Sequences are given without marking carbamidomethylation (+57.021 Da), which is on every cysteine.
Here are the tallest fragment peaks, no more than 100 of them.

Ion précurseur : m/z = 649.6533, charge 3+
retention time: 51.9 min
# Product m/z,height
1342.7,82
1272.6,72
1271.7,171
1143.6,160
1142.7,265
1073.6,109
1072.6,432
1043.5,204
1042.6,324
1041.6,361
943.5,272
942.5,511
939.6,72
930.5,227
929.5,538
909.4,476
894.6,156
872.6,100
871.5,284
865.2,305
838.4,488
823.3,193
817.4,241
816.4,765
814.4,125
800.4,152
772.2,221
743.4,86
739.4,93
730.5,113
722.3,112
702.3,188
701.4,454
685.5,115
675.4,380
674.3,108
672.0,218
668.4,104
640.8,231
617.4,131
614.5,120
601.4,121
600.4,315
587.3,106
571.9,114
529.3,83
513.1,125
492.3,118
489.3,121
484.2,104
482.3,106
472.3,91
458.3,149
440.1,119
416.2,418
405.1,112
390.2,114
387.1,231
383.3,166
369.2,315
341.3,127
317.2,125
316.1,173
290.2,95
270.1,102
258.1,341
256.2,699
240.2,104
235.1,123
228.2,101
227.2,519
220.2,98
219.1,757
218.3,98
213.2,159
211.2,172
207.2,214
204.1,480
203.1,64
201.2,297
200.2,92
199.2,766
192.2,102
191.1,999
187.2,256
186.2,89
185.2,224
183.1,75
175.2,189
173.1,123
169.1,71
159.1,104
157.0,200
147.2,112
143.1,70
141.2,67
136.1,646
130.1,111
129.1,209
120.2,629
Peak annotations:
147.2,y1
204.1,y2
416.2,y4
529.3,y5
685.5,y6
800.4,y7
871.5,y8
942.5,y9
1041.6,y10
1142.7,y11
571.9,y11 2+
1271.7,y12
1342.7,y13
672.0,y13 2+
772.2,y15 2+
865.2,y17 2+
219.1,b2
290.2,b3
405.1,b4
203.1,b4 2+
129.1,y1-H2O
187.2,y2-NH3
668.4,y6-NH3
458.3,b5-H2O
587.3,b6-H2O
191.1,a2
120.2,immonium F
943.5,y9 M+1
1143.6,y11 M+1
1272.6,y12 M+1
Ranked matches:
* FAADAEAETVAADRIPDGK (confidence 0.99)
Modified residues: none
Formula: C83H131N23O31
Theoretical neutral mass: 1945.9381 Da
Mass error: -0.0 ppm
Protein match: Phosphoglycerate kinase (pgk, A0QWW3)
Protein positions: 284-302
Protein's organism: Mycolicibacterium smegmatis
Neutral mass: 1945.938 Da

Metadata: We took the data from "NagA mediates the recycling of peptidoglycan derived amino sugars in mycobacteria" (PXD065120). Taxon: Mycolicibacterium smegmatis. Digestion protease: trypsin. MS used: Orbitrap Fusion. Expect fragment mass errors of up to 0.5 m/z.